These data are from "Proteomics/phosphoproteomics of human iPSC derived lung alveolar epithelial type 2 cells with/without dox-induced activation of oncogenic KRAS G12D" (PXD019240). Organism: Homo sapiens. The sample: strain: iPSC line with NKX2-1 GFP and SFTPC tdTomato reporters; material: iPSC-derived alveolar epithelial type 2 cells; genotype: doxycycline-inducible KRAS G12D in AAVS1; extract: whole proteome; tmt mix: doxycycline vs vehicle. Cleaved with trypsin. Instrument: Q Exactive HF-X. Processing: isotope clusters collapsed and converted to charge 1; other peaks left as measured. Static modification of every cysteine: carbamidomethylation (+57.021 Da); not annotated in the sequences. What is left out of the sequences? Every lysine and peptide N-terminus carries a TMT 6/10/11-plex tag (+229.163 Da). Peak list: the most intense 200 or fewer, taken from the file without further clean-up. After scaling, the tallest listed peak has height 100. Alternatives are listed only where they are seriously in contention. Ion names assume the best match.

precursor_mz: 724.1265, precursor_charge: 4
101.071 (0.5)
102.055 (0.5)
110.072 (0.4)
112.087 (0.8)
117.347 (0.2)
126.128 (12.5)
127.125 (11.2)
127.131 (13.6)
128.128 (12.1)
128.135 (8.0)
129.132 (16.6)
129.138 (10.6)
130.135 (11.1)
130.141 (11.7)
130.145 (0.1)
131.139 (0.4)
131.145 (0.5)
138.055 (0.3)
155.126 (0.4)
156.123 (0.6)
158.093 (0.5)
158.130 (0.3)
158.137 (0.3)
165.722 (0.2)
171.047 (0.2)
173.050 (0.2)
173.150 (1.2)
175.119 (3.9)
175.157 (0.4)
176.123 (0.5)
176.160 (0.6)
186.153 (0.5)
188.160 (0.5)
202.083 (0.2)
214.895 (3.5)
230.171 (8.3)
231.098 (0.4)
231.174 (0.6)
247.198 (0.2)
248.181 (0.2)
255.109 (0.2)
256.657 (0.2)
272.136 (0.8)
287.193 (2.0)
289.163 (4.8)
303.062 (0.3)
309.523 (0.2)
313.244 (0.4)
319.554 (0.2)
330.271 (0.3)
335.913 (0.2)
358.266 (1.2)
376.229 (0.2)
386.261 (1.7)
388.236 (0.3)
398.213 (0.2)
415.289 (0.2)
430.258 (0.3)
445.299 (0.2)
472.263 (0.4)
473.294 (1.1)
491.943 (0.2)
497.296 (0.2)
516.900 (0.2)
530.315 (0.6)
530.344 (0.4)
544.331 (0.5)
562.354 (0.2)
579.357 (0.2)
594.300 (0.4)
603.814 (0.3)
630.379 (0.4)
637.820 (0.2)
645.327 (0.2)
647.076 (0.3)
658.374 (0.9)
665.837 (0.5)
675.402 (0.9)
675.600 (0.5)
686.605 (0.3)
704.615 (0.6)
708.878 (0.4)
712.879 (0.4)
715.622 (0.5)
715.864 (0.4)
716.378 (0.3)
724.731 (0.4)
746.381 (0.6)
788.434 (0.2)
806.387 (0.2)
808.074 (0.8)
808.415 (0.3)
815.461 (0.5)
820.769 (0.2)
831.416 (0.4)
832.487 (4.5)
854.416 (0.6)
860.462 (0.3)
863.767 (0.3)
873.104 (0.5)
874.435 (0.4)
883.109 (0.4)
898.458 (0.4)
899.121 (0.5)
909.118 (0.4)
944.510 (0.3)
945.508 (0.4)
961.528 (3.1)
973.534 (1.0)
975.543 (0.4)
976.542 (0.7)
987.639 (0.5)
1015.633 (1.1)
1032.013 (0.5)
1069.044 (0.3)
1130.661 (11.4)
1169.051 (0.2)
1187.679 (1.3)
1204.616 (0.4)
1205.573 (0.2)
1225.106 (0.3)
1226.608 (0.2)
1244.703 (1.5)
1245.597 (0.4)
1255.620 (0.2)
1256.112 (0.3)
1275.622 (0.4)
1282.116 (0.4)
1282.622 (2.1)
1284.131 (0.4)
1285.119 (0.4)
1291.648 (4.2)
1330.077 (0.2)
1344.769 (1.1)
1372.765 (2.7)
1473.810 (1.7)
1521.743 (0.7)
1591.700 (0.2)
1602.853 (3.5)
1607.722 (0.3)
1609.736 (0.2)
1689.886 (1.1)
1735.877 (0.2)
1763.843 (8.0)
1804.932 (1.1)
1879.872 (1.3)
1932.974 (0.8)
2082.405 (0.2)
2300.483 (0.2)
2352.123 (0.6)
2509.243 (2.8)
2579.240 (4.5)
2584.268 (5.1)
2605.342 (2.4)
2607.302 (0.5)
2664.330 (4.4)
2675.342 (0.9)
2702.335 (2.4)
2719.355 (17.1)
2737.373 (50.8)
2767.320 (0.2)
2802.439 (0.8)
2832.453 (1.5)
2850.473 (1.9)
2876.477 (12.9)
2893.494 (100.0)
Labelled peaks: immonium Q 101.071, immonium E 102.055, immonium R-17 112.087, tag reporter 126.128, tag reporter 127.125, tag reporter 127.131, tag reporter 128.128, tag reporter 128.135, tag reporter 129.132, tag reporter 129.138, tag reporter 130.135, tag reporter 130.141, tag reporter 130.145, tag reporter 131.139, tag reporter 131.145, y1-17 158.093, y1 175.119, y1 13C 176.123, intact tag 230.171, intact tag 13C 231.174, y2-17 272.136, b1 287.193, y2 289.163, a2 358.266, b2 386.261, y4(2+) 388.236, a3 445.299, y6-18(2+) 472.263, b3 473.294, b4 530.315, internal EGK 544.331, y8-17(2+) 594.300, a5 630.379, y9-17(2+) 637.820, b5 658.374, y5-17 815.461, y5 832.487, y6-17 944.510, y6 961.528, a6 987.639, b6 1015.633, b7 1130.661, b8 1187.679, y8 1204.616, b9 1244.703, y9 1291.648, a10 1344.769, b10 1372.765, b11 1473.810, y11 1521.743, b12 1602.853, b13 1689.886, y14 1763.843, b15 1932.974, b19 2605.342, y20 2607.302, b20-17 2702.335, p 2893.494
Best match: GVSGQKDGGQTESNEEGKENR
Estimated confidence: confident
Close rivals: none
Molecular formula: C109[13C]12H200N33[15N]3O45
Mass error: -0.4 ppm
Backbone bonds with an ion: 18 of 20
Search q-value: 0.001
From protein: Ubiquitin-associated protein 2-like (UBAP2L, Q14157)
Location: 104-124
Protein's organism: Homo sapiens
Observed mass: 2892.477 Da